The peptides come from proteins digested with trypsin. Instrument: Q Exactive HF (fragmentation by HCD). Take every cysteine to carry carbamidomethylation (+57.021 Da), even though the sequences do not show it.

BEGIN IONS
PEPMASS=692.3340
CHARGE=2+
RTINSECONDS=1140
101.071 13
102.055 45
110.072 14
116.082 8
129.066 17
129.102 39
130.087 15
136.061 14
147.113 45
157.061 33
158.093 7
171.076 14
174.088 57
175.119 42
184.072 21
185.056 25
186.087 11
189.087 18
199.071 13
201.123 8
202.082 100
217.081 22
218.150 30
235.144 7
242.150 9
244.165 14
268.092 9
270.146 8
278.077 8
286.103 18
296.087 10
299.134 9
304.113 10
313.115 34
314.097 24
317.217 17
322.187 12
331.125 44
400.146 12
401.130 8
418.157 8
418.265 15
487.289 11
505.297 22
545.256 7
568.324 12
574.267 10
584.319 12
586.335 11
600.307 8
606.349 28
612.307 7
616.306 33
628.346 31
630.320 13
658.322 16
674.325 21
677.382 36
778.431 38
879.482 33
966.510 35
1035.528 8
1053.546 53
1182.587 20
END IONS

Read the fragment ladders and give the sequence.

Precursor m/z = 692.3340, charge = 2+, neutral mass = 1382.653 Da.

y series, C-terminal residue first, counted from water plus a proton (19.018):
y1 147.113: +128.095 = K
y2 218.150: +71.037 = A
y3 317.217: +99.067 = V
y4 418.265: +101.048 = T
y5 505.297: +87.032 = S
y6 606.349: +101.052 = T
y7 677.382: +71.033 = A
y8 778.431: +101.049 = T
y9 879.482: +101.051 = T
y10 966.510: +87.028 = S
y11 1053.546: +87.036 = S
y12 1182.587: +129.041 = E
Last y -> MH+ (whole peptide): 201.07 = possibly N + S (order not shown)

b ions, from the N-terminus, starting at a proton (1.007):
b2 202.082: +201.075 = possibly N + S (order not shown)
b3 331.125: +129.043 = E
b4 418.157: +87.032 = S

The steps fix <201.075>ESSTTATSTVAK, where a mass stands for residues that they leave open.

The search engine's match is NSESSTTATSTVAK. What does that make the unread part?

NS weighs 201.075, for the gap of 201.075.
Calculated mass 1382.653 Da; observed 1382.653 Da.

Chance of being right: 99%
Peak annotations:
147.113: y1
218.150: y2
317.217: y3
418.265: y4
505.297: y5
606.349: y6
677.382: y7
778.431: y8
879.482: y9
966.510: y10
1053.546: y11
1182.587: y12
202.082: b2
331.125: b3
418.157: b4
129.102: y1-H2O
130.087: y1-NH3
201.123: y2-NH3
487.289: y5-H2O
1035.528: y11-H2O
184.072: b2-H2O
185.056: b2-NH3
313.115: b3-H2O
314.097: b3-NH3
400.146: b4-H2O
401.130: b4-NH3
174.088: a2
171.076: internal-ST-H2O
189.087: internal-ST
199.071: internal-SE-H2O
217.081: internal-SE
286.103: internal-SES-H2O
304.113: internal-SES
102.055: imm E